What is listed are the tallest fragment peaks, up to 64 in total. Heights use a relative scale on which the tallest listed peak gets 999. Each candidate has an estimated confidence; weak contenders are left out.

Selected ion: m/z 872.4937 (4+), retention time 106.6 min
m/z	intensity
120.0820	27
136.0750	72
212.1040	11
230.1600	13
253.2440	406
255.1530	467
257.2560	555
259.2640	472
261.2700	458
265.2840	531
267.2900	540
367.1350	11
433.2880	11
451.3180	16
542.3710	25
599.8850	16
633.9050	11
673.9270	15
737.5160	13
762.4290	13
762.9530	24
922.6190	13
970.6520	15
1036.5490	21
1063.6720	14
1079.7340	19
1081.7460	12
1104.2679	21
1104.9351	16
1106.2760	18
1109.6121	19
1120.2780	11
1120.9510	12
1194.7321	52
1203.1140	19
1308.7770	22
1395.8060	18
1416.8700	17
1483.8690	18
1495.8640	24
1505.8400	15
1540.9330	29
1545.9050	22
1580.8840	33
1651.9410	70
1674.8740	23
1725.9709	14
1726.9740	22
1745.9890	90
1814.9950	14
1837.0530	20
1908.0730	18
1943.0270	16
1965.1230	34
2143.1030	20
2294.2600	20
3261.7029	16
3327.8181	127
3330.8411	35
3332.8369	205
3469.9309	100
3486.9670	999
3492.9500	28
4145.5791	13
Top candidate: [TMTpro]-K[TMTpro]QTIDNSQGAYQEAFNISK[TMTpro]K[TMTpro]
P(correct): 0.90
Other contenders: none found
Modified residues: a TMTpro tag on the N-terminus, a TMTpro tag on K1, a TMTpro tag on K19 and a TMTpro tag on K20 | Chemical formula: C130[13C]28H256N32[15N]8O46 | Monoisotopic mass: 3485.9625 Da | Share of listed intensity explained: 24% | Bond coverage: 15 of 19 | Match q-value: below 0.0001 | Measured neutral mass: 3485.946 Da | Residues the ladder does not order: T3-D5, F15-N16, S18-K19
Interpreted peaks: 451.3180 = y1; 970.6520 = y3; 542.3710 = y4 2+; 737.5160 = b1; 433.2880 = b2 2+; 1194.7321 = b5; 1308.7770 = b6; 1395.8060 = b7; 762.4290 = b8 2+; 1580.8840 = b9; 1651.9410 = b10; 1814.9950 = b11; 1943.0270 = b12; 1036.5490 = b13 2+; 2143.1030 = b14; 1505.8400 = b8-H2O; 3486.9670 = parent; 120.0820 = imm. F; 136.0750 = imm. Y

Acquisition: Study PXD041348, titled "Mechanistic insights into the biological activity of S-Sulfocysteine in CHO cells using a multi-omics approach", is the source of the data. Sample from Cricetulus griseus. Experimental condition: run type: fraction series; strain: CHO-K1 GS; material: cells; extract: tryptic peptides, high pH reversed-phase fraction; fraction: fraction 3. Digestion enzyme: trypsin. Acquired on timsTOF Pro.